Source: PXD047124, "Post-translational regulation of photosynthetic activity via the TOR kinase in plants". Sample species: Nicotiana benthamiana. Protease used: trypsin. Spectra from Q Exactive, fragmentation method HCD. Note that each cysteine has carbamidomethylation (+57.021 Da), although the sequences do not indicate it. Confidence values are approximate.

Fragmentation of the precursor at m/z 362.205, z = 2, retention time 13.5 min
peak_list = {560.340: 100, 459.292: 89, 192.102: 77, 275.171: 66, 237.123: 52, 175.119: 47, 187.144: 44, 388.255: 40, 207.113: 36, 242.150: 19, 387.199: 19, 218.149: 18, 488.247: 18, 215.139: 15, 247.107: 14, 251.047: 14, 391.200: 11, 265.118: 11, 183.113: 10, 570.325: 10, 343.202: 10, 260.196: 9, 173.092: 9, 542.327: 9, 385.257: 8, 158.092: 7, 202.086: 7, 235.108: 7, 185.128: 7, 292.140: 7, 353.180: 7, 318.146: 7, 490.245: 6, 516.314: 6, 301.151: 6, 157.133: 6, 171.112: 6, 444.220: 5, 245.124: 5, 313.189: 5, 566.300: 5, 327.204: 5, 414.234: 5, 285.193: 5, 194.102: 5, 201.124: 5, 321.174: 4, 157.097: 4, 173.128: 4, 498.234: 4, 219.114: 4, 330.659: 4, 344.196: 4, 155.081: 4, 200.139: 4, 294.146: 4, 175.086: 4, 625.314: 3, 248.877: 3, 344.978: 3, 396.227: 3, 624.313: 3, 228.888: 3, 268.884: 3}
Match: YTALGAK [very strong, 99%]
Formula: C33H54N8O10 | Theoretical neutral mass: 722.3963 Da | Bond coverage: 5 of 6 | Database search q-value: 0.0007 | Order taken from the database: A6-K7
Assigned peaks: int. TA-H2O = 155.081; int. AL-CO = 157.133; int. LG = 171.112; int. TA = 173.092; int. AL = 185.128; y(2)-H2O = 200.139; y(2)-NH3 = 201.124; y(2) = 218.149; a(2) = 237.123; int. ALG = 242.150; b(2)-H2O = 247.107; b(2) = 265.118; y(3) = 275.171; int. ALGA = 313.189; b(3)-H2O = 318.146; y(4) = 388.255; y(5) = 459.292; b(5)-H2O = 488.247; y(6)-H2O = 542.327; y(6) = 560.340